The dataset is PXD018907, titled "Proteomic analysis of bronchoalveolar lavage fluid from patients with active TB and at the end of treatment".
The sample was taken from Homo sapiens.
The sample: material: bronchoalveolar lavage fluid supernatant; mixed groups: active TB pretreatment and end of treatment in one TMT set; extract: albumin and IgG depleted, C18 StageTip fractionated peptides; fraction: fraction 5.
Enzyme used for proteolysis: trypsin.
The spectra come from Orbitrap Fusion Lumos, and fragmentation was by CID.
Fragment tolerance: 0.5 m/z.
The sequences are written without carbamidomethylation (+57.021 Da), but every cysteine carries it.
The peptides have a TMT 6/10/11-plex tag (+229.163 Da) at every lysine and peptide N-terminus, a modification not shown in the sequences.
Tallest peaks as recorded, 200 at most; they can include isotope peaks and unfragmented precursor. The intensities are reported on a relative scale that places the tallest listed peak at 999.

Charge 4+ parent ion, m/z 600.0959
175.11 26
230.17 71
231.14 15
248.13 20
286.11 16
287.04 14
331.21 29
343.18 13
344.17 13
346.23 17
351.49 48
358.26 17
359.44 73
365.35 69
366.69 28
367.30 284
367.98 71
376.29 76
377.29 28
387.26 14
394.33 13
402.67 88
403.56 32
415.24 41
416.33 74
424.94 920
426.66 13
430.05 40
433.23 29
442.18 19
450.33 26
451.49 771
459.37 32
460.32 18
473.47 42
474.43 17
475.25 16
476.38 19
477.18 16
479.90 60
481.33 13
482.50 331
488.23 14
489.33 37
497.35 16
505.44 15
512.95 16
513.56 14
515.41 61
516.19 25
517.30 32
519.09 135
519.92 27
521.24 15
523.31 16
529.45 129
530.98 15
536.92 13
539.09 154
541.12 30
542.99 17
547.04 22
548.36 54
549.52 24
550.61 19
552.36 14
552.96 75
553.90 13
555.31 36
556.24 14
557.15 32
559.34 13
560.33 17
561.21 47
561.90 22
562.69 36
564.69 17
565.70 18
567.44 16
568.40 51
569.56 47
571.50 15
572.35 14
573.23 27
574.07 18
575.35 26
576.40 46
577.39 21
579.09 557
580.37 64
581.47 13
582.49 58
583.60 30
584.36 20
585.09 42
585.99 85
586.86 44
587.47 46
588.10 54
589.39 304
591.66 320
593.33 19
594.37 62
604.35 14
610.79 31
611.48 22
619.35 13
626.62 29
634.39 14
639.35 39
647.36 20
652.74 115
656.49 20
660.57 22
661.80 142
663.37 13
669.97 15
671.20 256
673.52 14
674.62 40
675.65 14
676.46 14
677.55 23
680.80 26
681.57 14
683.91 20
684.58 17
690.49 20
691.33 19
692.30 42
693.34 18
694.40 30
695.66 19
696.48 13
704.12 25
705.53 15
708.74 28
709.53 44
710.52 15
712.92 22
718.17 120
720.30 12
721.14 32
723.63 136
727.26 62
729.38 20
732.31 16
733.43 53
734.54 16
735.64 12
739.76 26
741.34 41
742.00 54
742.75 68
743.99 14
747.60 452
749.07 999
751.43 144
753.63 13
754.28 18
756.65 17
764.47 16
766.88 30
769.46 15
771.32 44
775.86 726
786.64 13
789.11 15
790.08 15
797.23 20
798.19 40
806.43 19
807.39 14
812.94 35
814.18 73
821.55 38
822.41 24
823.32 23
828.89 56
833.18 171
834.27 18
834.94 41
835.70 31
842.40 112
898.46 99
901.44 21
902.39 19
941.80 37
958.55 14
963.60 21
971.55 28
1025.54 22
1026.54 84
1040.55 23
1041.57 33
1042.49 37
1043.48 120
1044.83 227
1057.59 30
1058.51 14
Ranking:
#1 LRTEGDGVYTLN[Deamidated]DKK (prob. 0.98)
Chemical formula: C97[13C]12H180N23[15N]3O33
Explained intensity: 44%
Cleavages seen: 8 of 14
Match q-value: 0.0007
Precursor neutral mass: 2396.354 Da
Residues the ladder does not order: L1-D6, G7-V8
Fragment matches: y1 at 376.29, y2++ at 367.30, y3++ at 424.94, y4 at 963.60, y4++ at 482.50, y5++ at 539.09, y6++ at 589.39, y7++ at 671.20, y9++ at 749.07, b6 at 901.44, b6++ at 451.49, b8 at 1057.59, b8++ at 529.45, b11++ at 718.17, b12++ at 775.86, b13++ at 833.18, b10-H2O++ or b10-NH3++ at 652.74, b10++ or y7-H2O++ at 661.80, b8 iso1 at 1058.51